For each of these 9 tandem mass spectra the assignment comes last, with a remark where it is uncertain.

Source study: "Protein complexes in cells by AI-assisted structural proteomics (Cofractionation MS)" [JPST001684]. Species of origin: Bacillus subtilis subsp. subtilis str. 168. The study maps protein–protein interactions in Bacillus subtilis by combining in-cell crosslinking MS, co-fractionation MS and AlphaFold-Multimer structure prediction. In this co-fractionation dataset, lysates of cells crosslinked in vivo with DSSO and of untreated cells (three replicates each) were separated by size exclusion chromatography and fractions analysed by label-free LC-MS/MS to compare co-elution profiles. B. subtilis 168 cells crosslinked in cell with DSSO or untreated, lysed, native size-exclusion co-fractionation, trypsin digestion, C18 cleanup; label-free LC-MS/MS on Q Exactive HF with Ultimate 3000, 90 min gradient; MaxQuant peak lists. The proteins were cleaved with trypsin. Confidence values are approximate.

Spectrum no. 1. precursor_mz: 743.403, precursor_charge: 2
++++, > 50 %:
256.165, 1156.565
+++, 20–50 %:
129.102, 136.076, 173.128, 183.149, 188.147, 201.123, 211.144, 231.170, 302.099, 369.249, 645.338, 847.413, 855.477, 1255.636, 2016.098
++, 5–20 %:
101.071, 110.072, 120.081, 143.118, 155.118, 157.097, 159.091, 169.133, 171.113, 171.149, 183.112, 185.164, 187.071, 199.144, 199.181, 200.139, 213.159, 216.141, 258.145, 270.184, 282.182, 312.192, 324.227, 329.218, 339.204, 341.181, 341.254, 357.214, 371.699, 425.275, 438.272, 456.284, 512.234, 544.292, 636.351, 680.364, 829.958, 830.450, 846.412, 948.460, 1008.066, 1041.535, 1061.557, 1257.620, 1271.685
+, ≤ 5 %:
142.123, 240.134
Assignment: RIME[+14.0157]TPIADDVVL, 55%; else R[+14.0157]IMETPIADDVVL, 30%
Too few site-determining ions to place the modification firmly.
Labelled peaks (top candidate): 1156.565 (b10); 1255.636 (b11); 231.170 (y2); 645.338 (b5); 855.477 (b7); 302.099 (ADD internal); 512.234 (PIADD internal); 371.699 (b6^2); 1041.535 (b9); 544.292 (b4); 312.192 (TPI internal); 213.159 (y2-18); 282.182 (PIA internal)

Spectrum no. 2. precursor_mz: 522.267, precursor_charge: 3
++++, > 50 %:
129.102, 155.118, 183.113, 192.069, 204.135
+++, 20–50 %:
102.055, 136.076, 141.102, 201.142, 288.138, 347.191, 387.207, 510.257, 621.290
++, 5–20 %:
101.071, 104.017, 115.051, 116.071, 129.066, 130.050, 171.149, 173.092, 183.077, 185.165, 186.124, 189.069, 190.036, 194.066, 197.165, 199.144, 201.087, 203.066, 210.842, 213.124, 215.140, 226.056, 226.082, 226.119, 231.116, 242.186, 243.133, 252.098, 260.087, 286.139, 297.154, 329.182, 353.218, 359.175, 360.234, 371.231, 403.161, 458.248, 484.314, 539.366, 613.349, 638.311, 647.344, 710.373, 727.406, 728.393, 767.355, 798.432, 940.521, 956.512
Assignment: KLELENAEQYE[+14.0157]GK, 90%
Intensity explained: 41%; Bonds covered: 10 of 12; Order not shown by the fragments: K1-L2, G12-K13
Labelled peaks: 129.102 (y1-18); 204.135 (y2); 102.055 (immonium E); 136.076 (immonium Y); 621.290 (y5-17); 510.257 (y4); 347.191 (y3); 329.182 (y3-18); 484.314 (b4); 798.432 (b7); 638.311 (y5); 186.124 (y2-18); 353.218 (b3-18); 371.231 (b3); 613.349 (b5); 727.406 (b6); 242.186 (b2); 101.071 (immonium Q); 767.355 (y6); 710.373 (b6-17)

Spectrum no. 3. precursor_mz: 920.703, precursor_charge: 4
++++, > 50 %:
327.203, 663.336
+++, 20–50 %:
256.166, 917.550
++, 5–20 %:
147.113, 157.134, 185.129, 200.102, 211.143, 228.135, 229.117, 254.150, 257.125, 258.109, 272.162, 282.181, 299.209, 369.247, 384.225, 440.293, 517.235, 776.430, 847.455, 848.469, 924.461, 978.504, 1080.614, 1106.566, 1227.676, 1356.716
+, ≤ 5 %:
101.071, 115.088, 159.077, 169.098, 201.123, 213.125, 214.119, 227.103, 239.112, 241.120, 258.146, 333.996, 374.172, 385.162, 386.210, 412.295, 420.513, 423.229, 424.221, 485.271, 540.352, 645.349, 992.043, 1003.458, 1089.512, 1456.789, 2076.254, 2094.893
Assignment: AALAIGADGVMAEVHPDPSVALSDSAQQMAIPE[+14.0157]FEK, 35%
Labelled peaks: 663.336 (y5); 327.203 (b4); 256.166 (b3); 185.129 (AL internal); 978.504 (y8); 147.113 (y1); 847.455 (y7); 211.143 (IP internal); 299.209 (a4); 257.125 (QQ internal); 776.430 (y6); 157.134 (AL-28 internal); 254.150 (ALS-18 internal); 440.293 (b5); 1106.566 (y9); 282.181 (AIP internal); 517.235 (PE[+14.0157]FE internal); 200.102 (AQ internal); 272.162 (ALS internal); 201.123 (LS internal); 258.146 (y2-18); 1089.512 (y9-17); 423.229 (y3); 101.071 (immonium Q); 159.077 (SA internal); 241.120 (PE[+14.0157] internal); 115.088 (a2); 213.125 (PE[+14.0157]-28 internal); 412.295 (a5)

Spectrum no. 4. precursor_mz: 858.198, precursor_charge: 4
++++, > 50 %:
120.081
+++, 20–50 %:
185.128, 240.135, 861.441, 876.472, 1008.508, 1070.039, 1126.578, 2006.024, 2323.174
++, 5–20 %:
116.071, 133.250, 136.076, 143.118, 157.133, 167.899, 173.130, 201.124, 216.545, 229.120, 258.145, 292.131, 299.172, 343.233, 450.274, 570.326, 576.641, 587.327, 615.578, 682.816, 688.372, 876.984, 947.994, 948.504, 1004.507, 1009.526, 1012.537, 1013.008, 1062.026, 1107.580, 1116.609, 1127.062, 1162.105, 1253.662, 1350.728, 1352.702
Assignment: VTGLQAYGAFVALDEE[+14.0157]TQGLVHISEVTHGFVK, 65%; else VTGLQAYGAFVALDE[+14.0157]ETQGLVHISEVTHGFVK, 20%
Too few site-determining ions to place the modification firmly.
Labelled peaks (top candidate): 120.081 (immonium F); 2006.024 (y18-18); 1070.039 (y19^2); 861.441 (b9); 2323.174 (y21); 240.135 (b3-18); 1008.508 (b10); 1126.578 (y20^2); 876.472 (y16^2); 185.128 (AL internal); 201.124 (b2); 1253.662 (y11); 1162.105 (y21^2); 1012.537 (y18^2); 299.172 (GLQ internal); 157.133 (AL-28 internal); 688.372 (y6); 229.120 (LD internal); 1107.580 (b11); 947.994 (y17^2); 258.145 (b3); 1116.609 (y10); 173.130 (a2); 450.274 (y4); 570.326 (b6); 136.076 (immonium Y); 587.327 (y5)

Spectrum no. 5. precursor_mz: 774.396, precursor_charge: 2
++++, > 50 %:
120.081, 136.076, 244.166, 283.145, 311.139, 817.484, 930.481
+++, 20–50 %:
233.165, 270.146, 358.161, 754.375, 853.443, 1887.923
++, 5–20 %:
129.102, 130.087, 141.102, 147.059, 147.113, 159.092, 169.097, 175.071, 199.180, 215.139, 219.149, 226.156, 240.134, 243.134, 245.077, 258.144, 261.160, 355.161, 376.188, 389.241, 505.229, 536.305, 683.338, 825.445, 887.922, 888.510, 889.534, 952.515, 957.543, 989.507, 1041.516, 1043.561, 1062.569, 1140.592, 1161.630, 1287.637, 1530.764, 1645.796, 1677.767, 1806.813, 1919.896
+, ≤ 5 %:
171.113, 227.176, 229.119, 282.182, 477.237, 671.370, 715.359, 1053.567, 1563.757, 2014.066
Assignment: FLDELPVVDE[+14.0157]TEK, 55%; else FLDELPVVD[+14.0157]ETEK, 30%
Too few site-determining ions to place the modification firmly.
Labelled peaks (top candidate): 120.081 (immonium F); 930.481 (y8); 233.165 (a2); 358.161 (LDE internal); 261.160 (b2); 129.102 (y1-18); 1287.637 (y11); 147.113 (y1); 505.229 (b4); 376.188 (b3); 1043.561 (y9); 258.144 (y2-18); 130.087 (y1-17); 477.237 (a4); 715.359 (b6)

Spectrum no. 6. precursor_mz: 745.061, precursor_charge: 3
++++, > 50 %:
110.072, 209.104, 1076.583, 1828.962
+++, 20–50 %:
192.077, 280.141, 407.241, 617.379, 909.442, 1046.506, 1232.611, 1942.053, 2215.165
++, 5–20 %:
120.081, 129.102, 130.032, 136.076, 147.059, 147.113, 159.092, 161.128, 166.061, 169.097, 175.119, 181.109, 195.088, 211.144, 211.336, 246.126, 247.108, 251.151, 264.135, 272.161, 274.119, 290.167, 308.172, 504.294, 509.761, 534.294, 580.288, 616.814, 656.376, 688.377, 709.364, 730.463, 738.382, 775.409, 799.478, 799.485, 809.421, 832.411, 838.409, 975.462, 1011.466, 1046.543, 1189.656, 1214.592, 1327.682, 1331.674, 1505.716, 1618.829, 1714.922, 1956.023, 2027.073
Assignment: QYLNSSRPTAINLSWALE[+14.0157]R, 30%
Labelled peaks: 1828.962 (y16); 1942.053 (y17); 136.076 (immonium Y); 775.409 (y6); 264.135 (a2); 274.119 (b2-18); 159.092 (immonium W); 688.377 (y5); 1714.922 (y15); 175.119 (y1); 1327.682 (b12-18)

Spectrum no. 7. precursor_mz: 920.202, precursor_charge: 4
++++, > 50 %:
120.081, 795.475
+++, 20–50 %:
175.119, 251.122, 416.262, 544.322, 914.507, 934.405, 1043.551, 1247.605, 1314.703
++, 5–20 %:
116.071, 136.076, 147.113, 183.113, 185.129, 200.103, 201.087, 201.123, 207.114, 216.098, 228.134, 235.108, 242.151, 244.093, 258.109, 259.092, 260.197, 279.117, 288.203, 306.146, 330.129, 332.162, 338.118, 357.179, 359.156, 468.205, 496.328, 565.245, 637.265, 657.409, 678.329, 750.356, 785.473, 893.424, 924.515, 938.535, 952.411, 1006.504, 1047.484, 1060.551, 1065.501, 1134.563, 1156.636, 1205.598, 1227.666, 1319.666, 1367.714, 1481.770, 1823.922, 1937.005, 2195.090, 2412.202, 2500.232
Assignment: MFTEQLDSIISFAEELNEVNTDNVE[+14.0157]PTTHVLK, 60%; else MFTEQLDSIISFAEELNEVNTD[+14.0157]NVEPTTHVLK, 25%
Too few site-determining ions to place the modification firmly.
Labelled peaks (top candidate): 120.081 (immonium F); 795.475 (y7); 251.122 (a2); 1247.605 (b11-18); 934.405 (b8-18); 201.087 (AE internal); 938.535 (y8); 1047.484 (b9-18); 1065.501 (b9); 952.411 (b8); 207.114 (SF-28 internal); 259.092 (EE internal); 279.117 (b2); 242.151 (QL internal); 235.108 (SF internal); 357.179 (QLD internal); 330.129 (AEE internal); 1823.922 (y16); 147.113 (y1); 2500.232 (y22); 1481.770 (y13); 2195.090 (y19); 750.356 (b6); 1937.005 (y17); 183.113 (SI-18 internal); 258.109 (EQ internal); 244.093 (NE internal); 260.197 (y2); 359.156 (TEQ internal); 637.265 (b5); 228.134 (LN internal); 201.123 (SI internal); 496.328 (y4); 306.146 (SFA internal); 1367.714 (y12); 216.098 (NT internal)

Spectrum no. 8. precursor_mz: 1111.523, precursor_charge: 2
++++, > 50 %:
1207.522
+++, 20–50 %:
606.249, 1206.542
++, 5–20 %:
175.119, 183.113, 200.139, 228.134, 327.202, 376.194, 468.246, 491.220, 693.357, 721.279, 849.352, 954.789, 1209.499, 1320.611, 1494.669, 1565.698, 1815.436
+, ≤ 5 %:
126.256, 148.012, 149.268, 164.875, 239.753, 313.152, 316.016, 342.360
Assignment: QVVSAATAC[+71.0371]IPFLEN[+0.9840]DDSNR, 90%
Labelled peaks: 1207.522 (y10); 606.249 (y5); 1494.669 (y12); 228.134 (b2); 200.139 (a2); 376.194 (y3); 491.220 (y4); 721.279 (y6); 1320.611 (y11); 175.119 (y1); 327.202 (b3); 1565.698 (y13); 468.246 (b5-17)

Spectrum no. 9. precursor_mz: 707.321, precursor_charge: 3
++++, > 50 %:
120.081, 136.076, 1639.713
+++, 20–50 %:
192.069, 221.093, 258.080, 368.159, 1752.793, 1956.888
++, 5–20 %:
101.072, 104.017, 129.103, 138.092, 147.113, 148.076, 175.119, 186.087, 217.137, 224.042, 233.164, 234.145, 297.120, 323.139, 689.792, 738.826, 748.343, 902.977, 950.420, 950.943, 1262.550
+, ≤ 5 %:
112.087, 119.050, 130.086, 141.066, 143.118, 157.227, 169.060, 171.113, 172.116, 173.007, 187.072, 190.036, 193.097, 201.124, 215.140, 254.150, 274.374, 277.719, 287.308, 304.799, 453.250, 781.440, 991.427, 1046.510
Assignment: YGFIYVDRDNEGN[-17.0265]GTFNR, 35%; else YGFIYVDRDNEGNGTFN[-17.0265]R, 35%
Too few site-determining ions to place the modification firmly.
Labelled peaks (top candidate): 1639.713 (y14); 120.081 (immonium F); 136.076 (immonium Y); 1752.793 (y15); 1956.888 (y17); 368.159 (b3); 221.093 (b2); 738.826 (y13^2); 175.119 (y1); 1262.550 (y11); 748.343 (y7); 193.097 (a2); 169.060 (EG-18 internal); 991.427 (y9); 187.072 (EG internal); 112.087 (immonium R-17)